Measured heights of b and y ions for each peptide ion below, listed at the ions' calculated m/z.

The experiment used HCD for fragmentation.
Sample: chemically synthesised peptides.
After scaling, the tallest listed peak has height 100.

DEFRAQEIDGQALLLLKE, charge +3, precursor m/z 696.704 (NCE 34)
	148.060/21 <y1>
	245.077/35 <b2>
	276.155/100 <y2>
	364.749/1 <y6^2>
	374.175/7 <b6^2>
	389.239/43 <y3>
	392.145/1 <b3>
	438.696/25 <b7^2>
	495.238/6 <b8^2>
	502.324/37 <y4>
	548.246/12 <b4>
	552.751/10 <b9^2>
	581.262/9 <b10^2>
	615.408/37 <y5>
	619.283/11 <b5>
	645.291/19 <b11^2>
	680.810/57 <b12^2>
	728.492/25 <y6>
	737.352/9 <b13^2>
	747.342/34 <b6>
	793.894/4 <b14^2>
	799.529/27 <y7>
	876.385/87 <b7>
	922.517/5 <y16^2>
	927.587/4 <y8>
	984.609/11 <y9>
	989.469/25 <b8>
	1099.636/19 <y10>
	1104.496/15 <b9>
	1161.517/7 <b10>
	1212.720/1 <y11>
	1289.576/3 <b11>
	1360.613/4 <b12>

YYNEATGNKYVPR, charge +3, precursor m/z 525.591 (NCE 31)
	175.119/8 <y1>
	272.172/22 <y2>
	327.134/11 <b2>
	331.703/2 <y5^2>
	371.240/8 <y3>
	388.724/1 <y6^2>
	417.235/4 <y7^2>
	441.177/2 <b3>
	467.759/12 <y8^2>
	503.277/19 <y9^2>
	534.303/17 <y4>
	567.799/19 <y10^2>
	570.219/1 <b4>
	624.820/100 <y11^2>
	662.398/4 <y5>
	706.352/49 <y12^2>
	776.441/3 <y6>
	833.463/10 <y7>
	934.510/12 <y8>
	1005.548/8 <y9>
	1134.590/2 <y10>

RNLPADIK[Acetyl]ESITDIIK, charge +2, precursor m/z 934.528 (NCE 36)
	147.113/49 <y1>
	260.197/53 <y2>
	373.281/11 <y3>
	384.235/16 <b3>
	475.775/18 <b8^2>
	540.296/14 <b9^2>
	667.352/100 <b6>
	780.436/55 <b7>
	950.542/29 <b8>
	1079.584/34 <b9>
	1166.616/28 <b10>
	1495.775/100 <b13>

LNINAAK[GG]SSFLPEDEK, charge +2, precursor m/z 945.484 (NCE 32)
	147.113/5 <y1>
	228.134/44 <b2>
	276.155/11 <y2>
	341.218/6 <b3>
	391.182/11 <y3>
	455.261/2 <b4>
	520.225/5 <y4>
	526.298/8 <b5>
	597.336/3 <b6>
	617.278/100 <y5>
	730.362/16 <y6>
	839.473/2 <b7>
	877.430/6 <y7>
	888.942/2 <y15^2>
	964.462/13 <y8>
	1051.494/27 <y9>
	1160.606/2 <b10>
	1293.632/12 <y10>
	1364.669/8 <y11>
	1435.706/7 <y12>
	1549.749/6 <y13>

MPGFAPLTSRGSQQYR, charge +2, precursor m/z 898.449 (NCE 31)
	175.119/100 <y1>
	229.101/14 <b2>
	286.122/18 <b3>
	433.190/19 <b4>
	466.241/9 <y3>
	504.228/53 <b5>
	646.839/39 <y11^2>
	682.357/20 <y12^2>
	738.353/32 <y6>
	755.892/9 <y13^2>
	784.402/58 <y14^2>
	832.929/47 <y15^2>
	1292.671/22 <y11>
	1621.779/18 <b15>

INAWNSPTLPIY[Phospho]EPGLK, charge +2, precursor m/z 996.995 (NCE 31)
	147.113/2 <y1>
	228.134/22 <b2>
	299.171/28 <b3>
	414.271/36 <y4>
	485.251/5 <b4>
	543.314/3 <y5>
	599.294/2 <b5>
	654.336/2 <y11^2>
	686.326/5 <b6>
	786.343/13 <y6>
	899.427/2 <y7>
	996.480/100 <y8>
	1109.564/10 <y9>
	1210.612/10 <y10>
	1307.665/39 <y11>
	1394.697/12 <y12>
	1508.740/11 <y13>

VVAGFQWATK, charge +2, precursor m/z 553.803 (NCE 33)
	147.113/8 <y1>
	199.144/41 <b2>
	248.160/6 <y2>
	270.181/3 <b3>
	319.198/9 <y3>
	327.203/2 <b4>
	390.706/1 <y6^2>
	505.277/19 <y4>
	633.336/13 <y5>
	780.404/8 <y6>
	837.425/33 <y7>
	908.462/100 <y8>
	1007.531/10 <y9>

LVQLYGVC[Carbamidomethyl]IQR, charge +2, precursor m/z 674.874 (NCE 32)
	175.119/8 <y1>
	213.160/18 <b2>
	303.178/5 <y2>
	341.218/49 <b3>
	416.262/5 <y3>
	448.226/4 <y7^2>
	454.302/7 <b4>
	576.292/26 <y4>
	674.387/1 <b6>
	675.361/11 <y5>
	732.382/83 <y6>
	895.445/100 <y7>
	1008.530/56 <y8>
	1136.588/33 <y9>
	1235.656/2 <y10>

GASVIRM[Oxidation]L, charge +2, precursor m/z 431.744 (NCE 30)
	129.066/22 <b2>
	132.102/9 <y1>
	216.098/18 <b3>
	279.137/4 <y2>
	315.166/4 <b4>
	324.199/3 <y5^2>
	367.715/4 <y6^2>
	435.238/30 <y3>
	548.323/100 <y4>
	647.391/28 <y5>
	731.387/3 <b7>
	734.423/44 <y6>

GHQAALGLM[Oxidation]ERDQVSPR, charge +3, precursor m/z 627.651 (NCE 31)
	175.119/3 <y1>
	195.088/91 <b2>
	272.172/2 <y2>
	323.146/29 <b3>
	359.204/2 <y3>
	394.183/9 <b4>
	429.233/3 <y7^2>
	465.220/9 <b5>
	567.272/2 <y9^2>
	578.305/5 <b6>
	586.331/11 <y5>
	635.326/2 <b7>
	652.325/22 <y11^2>
	701.358/2 <y6>
	708.867/19 <y12^2>
	744.385/31 <y13^2>
	748.410/29 <b8>
	779.904/80 <y14^2>
	843.933/100 <y15^2>

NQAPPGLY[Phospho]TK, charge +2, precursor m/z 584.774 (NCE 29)
	243.109/56 <b2>
	314.146/34 <b3>
	379.678/2 <y6^2>
	428.204/23 <y7^2>
	463.723/1 <y8^2>
	491.190/3 <y3>
	661.296/15 <y5>
	758.348/24 <y6>
	855.401/100 <y7>
	926.438/28 <y8>

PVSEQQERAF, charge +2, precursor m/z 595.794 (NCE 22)
	166.086/5 <y1>
	197.128/37 <b2>
	284.160/7 <b3>
	393.224/6 <y3>
	413.203/5 <b4>
	477.736/11 <b8^2>
	513.254/37 <b9^2>
	522.267/7 <y4>
	541.262/6 <b5>
	650.326/10 <y5>
	778.384/10 <y6>
	798.363/5 <b7>
	907.427/9 <y7>
	994.459/100 <y8>
	1093.527/11 <y9>

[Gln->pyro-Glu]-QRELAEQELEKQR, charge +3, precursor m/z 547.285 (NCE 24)
	175.119/16 <y1>
	216.140/32 <y3^2>
	268.140/12 <b2>
	280.661/11 <y4^2>
	291.156/5 <b5^2>
	303.178/24 <y2>
	337.203/49 <y5^2>
	355.677/20 <b6^2>
	397.183/6 <b3>
	401.725/14 <y6^2>
	419.706/15 <b7^2>
	431.272/36 <y3>
	465.754/71 <y7^2>
	484.228/33 <b8^2>
	510.267/28 <b4>
	530.275/14 <y8^2>
	560.315/100 <y4>
	565.794/18 <y9^2>
	581.304/57 <b5>
	673.399/73 <y5>
	686.857/24 <y11^2>
	710.347/93 <b6>
	733.368/11 <b12^2>
	802.442/40 <y6>
	838.405/38 <b7>
	930.500/6 <y7>
	967.448/53 <b8>
	1080.532/9 <b9>
	1209.575/13 <b10>